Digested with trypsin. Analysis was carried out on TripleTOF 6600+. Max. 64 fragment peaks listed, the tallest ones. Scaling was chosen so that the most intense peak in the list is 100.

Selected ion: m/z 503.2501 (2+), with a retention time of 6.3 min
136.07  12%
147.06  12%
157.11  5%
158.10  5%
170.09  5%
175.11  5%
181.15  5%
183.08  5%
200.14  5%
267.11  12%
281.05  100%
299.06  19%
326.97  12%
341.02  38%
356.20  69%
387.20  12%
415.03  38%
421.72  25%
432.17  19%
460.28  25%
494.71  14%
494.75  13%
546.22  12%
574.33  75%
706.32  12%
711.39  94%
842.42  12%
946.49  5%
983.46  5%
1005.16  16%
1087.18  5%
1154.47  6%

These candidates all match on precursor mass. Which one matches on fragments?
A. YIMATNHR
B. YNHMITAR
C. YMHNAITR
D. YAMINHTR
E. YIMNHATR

YMHNAITR, choice C. Per candidate, the matched b and y ions number 2 for A, 4 for B, 8 for C, 2 for D and 2 for E.

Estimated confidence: 99%
Matched peaks: y4 460.28 | y5 574.33 | y6 711.39 | y6^2+ 356.20 | y7 842.42 | y7^2+ 421.72 | b3 432.17 | b4 546.22 | y1-H2O 157.11 | Y immonium 136.07